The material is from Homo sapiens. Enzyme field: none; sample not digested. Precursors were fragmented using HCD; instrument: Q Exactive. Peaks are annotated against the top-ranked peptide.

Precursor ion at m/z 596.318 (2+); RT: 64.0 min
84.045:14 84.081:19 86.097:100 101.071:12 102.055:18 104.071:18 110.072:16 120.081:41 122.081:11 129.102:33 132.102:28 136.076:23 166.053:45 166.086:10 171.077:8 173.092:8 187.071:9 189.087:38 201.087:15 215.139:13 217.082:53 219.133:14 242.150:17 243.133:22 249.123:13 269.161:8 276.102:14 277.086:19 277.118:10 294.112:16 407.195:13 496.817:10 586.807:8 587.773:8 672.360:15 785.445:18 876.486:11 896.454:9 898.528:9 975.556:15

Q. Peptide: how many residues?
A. Length: 10 residues.

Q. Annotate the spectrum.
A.
ion	m/z
y(1)	166.053
y(2)	294.112
y(3)	407.195
y(7)	876.486
y(8)	975.556
b(2)	217.082
b(6)	672.360
b(7)	785.445
b(8)	898.528
y(2)-H2O	276.102
y(2)-NH3	277.086
a(2)	189.087
internal-LQ	242.150
imm E-H2O	84.045
imm K-NH3	84.081
imm L/I	86.097
imm Q	101.071
imm E	102.055

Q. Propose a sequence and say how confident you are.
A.
- SEVDKIILQM[Oxidation] | 99%

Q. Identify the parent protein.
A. Diacylglycerol kinase alpha (DGKA, P23743), residues 133 to 142.

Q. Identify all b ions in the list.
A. b2, b6, b7 and b8.